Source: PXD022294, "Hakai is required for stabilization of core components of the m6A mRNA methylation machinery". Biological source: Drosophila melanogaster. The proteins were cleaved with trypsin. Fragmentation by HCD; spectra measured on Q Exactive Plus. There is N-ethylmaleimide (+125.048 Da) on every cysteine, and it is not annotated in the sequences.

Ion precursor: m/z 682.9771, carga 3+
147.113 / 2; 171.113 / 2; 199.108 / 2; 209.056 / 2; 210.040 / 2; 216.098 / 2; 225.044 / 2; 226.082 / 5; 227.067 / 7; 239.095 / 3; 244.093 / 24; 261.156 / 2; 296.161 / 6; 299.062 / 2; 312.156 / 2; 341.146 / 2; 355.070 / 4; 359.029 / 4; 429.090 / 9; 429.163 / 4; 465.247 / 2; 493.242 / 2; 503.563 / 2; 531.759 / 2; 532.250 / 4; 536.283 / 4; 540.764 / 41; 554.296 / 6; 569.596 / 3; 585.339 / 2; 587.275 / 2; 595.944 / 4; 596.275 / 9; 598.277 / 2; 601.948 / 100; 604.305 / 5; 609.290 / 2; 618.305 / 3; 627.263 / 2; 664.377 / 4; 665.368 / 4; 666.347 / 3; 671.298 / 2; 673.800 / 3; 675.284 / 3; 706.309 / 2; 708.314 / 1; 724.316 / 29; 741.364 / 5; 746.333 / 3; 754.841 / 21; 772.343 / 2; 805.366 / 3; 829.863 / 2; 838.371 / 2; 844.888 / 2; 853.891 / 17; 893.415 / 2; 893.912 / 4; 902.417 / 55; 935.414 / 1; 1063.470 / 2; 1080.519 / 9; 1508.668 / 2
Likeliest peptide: DQPPTPSEDPNQHSQQGGK - secure, 99%
Mods: none | Formula: C83H127N27O34 | Bond coverage: 12 of 18 | Source protein: Serine/threonine-protein phosphatase 2B catalytic subunit 2 (Pp2B-14D, Q27889) | Species: Drosophila melanogaster | Stretches of unproven order: D1-Q2, S7-E8, P10-Q12, S14-Q15
Fragment annotation: y1 (147.113); y3 (261.156); y6 (604.305); y7 (741.364); y10 (1080.519); y10^2 (540.764); y11^2 (598.277); y13^2 (706.309); y14 (1508.668); y14^2 (754.841); y15^2 (805.366); y16^2 (853.891); y16^3 (569.596); y17^2 (902.417); y17^3 (601.948); b2 (244.093); b3 (341.146); b15^2 (829.863); y6-NH3 (587.275); y10-H2O^2 (531.759); y10-NH3^2 (532.250); y14-NH3^2 (746.333); y16-H2O^2 (844.888); y17-H2O^2 (893.415); y17-NH3^2 (893.912); b2-H2O (226.082); b2-NH3 (227.067); a2 (216.098); int. PT-CO (171.113); int. PT (199.108); int. PPT (296.161); int. PSED (429.163); int. PPTPSE (609.290); int. PTPSED (627.263)